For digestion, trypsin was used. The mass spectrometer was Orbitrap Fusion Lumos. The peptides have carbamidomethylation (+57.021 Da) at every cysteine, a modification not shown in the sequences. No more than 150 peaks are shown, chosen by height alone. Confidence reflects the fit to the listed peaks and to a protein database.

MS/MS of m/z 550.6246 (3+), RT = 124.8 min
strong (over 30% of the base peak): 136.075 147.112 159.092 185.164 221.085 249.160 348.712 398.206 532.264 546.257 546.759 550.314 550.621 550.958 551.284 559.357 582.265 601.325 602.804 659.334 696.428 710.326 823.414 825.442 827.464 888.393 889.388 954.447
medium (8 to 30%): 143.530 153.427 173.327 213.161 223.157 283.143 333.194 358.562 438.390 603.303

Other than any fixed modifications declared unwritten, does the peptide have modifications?
Modifications to report: none.

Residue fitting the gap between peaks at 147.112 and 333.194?
Subtraction gives 186.082, which matches the residue mass of tryptophan (W) (186.079).

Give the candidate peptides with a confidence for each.
  FRYDQLMHLLWK [secure]

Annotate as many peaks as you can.
immonium Y (136.075), y1 (147.112), immonium W (159.092), y2 (333.194), y5²⁺ (348.712), b8²⁺ (546.257), b8²⁺ 13C (546.759), internal HLLW (550.314), prec³⁺ (550.621), prec³⁺ 13C (550.958), y4 (559.357), b4 (582.265), b9²⁺ (602.804), b9²⁺ 13C (603.303), b10²⁺ (659.334), y5 (696.428), b5 (710.326), b6 (823.414), y6 (827.464), b7 (954.447)